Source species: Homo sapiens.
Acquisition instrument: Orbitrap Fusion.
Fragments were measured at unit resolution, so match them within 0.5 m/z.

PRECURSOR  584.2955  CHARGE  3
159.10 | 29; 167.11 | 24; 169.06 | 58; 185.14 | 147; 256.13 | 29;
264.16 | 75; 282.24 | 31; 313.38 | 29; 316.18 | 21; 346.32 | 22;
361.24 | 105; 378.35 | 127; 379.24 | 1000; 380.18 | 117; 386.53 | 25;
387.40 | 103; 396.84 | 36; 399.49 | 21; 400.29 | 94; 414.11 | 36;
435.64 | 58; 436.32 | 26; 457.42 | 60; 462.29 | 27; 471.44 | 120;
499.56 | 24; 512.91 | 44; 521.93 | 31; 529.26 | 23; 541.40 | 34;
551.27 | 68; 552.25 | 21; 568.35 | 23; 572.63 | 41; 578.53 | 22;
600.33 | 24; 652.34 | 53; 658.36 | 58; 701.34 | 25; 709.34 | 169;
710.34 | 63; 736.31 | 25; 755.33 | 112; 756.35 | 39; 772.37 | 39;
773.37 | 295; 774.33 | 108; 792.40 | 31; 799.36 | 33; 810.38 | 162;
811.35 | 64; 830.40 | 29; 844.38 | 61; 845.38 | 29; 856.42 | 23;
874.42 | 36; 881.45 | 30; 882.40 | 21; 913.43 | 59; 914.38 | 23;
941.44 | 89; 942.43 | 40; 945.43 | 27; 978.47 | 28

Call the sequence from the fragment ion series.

For precursor m/z 584.2955 and charge 3+: neutral mass 1749.865 Da.

From the C-terminus, the y series, with water plus one proton (19.018) as its origin:
y 185.14: +166.12 = a gap (residues unknown)
y 282.24: +97.10 = P
y 379.24: +97.00 = P
y 551.27: +172.03 = maybe A + T, or D + G; order not shown
y 652.34: +101.07 = T
y 709.34: +57.00 = G
y 810.38: +101.04 = T
y 881.45: +71.07 = A
y 978.47: +97.02 = P
MH+ - last y ion: 772.40 = a gap (residues unknown)

b series from the N-terminal end, starting value H+ (1.007):
b 400.29: +399.28 = a gap (residues unknown)
b 658.36: +258.07 = possibly E + E
b 773.37: +115.01 = D
b 941.44: +168.07 = maybe A + P; order not shown

These steps get as far as {399.28}{258.07}DPATGT{172.03}PP{166.12}, leaving the gaps open.

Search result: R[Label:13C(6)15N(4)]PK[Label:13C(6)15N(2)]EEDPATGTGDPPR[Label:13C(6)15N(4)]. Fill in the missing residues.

399.28: R[Label:13C(6)15N(4)]PK[Label:13C(6)15N(2)], 399.271 by calculation
258.07: EE, 258.085 by calculation
172.03: GD, 172.048 by calculation
166.12: R[Label:13C(6)15N(4)], 166.109 by calculation
The whole peptide comes to 1749.864 Da, against 1749.865 measured.

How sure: 0.99
Peak assignments: 185.14 y1; 282.24 y2; 379.24 y3; 551.27 y5; 652.34 y6; 709.34 y7; 810.38 y8; 881.45 y9; 978.47 y10; 400.29 b3; 658.36 b5; 773.37 b6; 387.40 b6^2; 941.44 b8; 471.44 b8^2; 521.93 b9^2; 167.11 y1-H2O; 361.24 y3-H2O; 755.33 b6-H2O; 378.35 b6-H2O^2; 380.18 y3 isotope; 552.25 y5 isotope; 710.34 y7 isotope; 774.33 b6 isotope; 811.35 y8 isotope; 882.40 y9 isotope; 942.43 b8 isotope